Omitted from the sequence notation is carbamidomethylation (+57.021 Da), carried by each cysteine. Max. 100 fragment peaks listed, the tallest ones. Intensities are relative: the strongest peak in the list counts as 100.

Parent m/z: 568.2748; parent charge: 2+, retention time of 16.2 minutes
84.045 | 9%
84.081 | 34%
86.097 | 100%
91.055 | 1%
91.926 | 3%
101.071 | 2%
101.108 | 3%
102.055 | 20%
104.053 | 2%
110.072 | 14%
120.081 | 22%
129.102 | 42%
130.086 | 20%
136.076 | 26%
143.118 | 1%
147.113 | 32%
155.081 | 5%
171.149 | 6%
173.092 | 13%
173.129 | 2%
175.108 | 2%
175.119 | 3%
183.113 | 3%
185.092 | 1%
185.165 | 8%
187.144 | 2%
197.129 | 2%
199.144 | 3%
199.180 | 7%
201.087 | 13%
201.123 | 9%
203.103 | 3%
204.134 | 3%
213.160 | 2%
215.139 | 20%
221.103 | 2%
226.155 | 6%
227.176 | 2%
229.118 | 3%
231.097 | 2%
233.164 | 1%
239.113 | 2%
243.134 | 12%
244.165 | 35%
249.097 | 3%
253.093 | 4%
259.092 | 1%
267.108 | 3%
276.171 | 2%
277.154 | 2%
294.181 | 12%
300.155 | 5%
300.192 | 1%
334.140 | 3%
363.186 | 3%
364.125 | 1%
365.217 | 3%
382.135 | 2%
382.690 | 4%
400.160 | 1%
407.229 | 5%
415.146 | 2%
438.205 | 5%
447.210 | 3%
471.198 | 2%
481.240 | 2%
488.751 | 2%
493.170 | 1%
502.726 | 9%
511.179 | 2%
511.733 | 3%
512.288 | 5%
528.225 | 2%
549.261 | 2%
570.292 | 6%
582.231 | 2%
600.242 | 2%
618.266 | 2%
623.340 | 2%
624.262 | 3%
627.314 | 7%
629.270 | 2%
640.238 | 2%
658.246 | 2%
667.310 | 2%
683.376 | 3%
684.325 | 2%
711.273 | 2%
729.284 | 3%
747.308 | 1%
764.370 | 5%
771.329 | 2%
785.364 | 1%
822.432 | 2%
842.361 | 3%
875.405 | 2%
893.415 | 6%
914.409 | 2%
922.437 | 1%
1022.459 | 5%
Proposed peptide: IEEHDFAFK - 99%
Modifications: none
Theoretical neutral mass: 1134.5346 Da
Mass error: +0.4 ppm
Intensity explained: 65%
Bonds covered: 8 of 8
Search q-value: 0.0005
Taxon: Thermoclostridium stercorarium
Observed mass: 1134.535 Da
Order taken from the database: none
What each peak is:
84.045,Imm-E-H2O
84.081,Imm-K-NH3
86.097,Imm-L/I
101.108,Imm-K
102.055,Imm-E
110.072,Imm-H
120.081,Imm-F
129.102,y1-H2O
130.086,y1-NH3
147.113,y1
215.139,a2
231.097,int(EE-CO)
239.113,int(EH-CO)
243.134,b2
249.097,int(EH-H2O)
253.093,int(HD)
259.092,int(EE)
267.108,int(EH)
276.171,y2-H2O
277.154,y2-NH3
294.181,y2
334.140,int(DFA)
364.125,int(EHD-H2O)
365.217,y3
382.135,int(EHD)
382.690,y6^2+
400.160,int(HDF)
438.205,y7-H2O^2+
447.210,y7^2+
471.198,int(HDFA)
502.726,y8-H2O^2+
511.179,int(EEHD)
511.733,y8^2+
512.288,y4
624.262,b5
627.314,y5
764.370,y6
771.329,b6
842.361,b7
875.405,y7-H2O
893.415,y7
1022.459,y8

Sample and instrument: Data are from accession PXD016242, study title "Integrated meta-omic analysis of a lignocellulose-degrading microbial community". Proteolysis was carried out with trypsin. Mass spectrometer Q Exactive, fragmentation HCD.